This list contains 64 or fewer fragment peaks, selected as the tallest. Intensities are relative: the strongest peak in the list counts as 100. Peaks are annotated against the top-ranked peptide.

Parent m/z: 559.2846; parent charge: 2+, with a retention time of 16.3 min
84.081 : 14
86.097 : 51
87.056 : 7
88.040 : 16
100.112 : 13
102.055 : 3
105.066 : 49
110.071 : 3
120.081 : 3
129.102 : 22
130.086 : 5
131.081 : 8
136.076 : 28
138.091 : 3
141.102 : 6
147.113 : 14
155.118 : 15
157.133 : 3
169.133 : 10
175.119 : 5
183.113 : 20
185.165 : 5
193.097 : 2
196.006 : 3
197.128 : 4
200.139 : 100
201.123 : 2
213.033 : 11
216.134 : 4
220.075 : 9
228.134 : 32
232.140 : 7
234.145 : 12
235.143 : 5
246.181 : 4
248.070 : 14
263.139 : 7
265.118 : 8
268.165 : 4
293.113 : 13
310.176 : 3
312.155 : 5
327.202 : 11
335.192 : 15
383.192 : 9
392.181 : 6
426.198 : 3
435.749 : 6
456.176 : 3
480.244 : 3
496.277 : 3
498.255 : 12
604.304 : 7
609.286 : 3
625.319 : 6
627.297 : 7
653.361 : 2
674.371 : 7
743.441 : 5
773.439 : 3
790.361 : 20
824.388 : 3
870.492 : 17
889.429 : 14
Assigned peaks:
y_1	147.11
y_2	246.18
y_6	674.37
y_7	773.44
y_8	870.49
y_8++	435.75
b_2	248.07
y_1-H2O	129.10
y_1-NH3	130.09
a_2	220.08
imm K-NH3	84.08
imm L/I	86.10
imm D	88.04
imm E	102.06
Interpretation: SC[Carbamidomethyl]PVDAIEVK
Confidence: 90%
Elemental formula: C47H80N12O17S
Calculated monoisotopic mass: 1116.5485 Da
Observed mass: 1116.555 Da
Residues whose order the peaks leave open: S1-C2, D5-E8

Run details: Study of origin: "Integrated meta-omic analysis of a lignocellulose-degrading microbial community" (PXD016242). Sample details: organism: SEM1b microbial consortium (Ruminiclostridium thermocellum, Coprothermobacter proteolyticus, Methanothermobacter thermautotrophicus and others); material: cells from culture; medium: spruce cellulose medium; time: 13 h. The proteins were cleaved with trypsin. Instrument and fragmentation method: Q Exactive, HCD.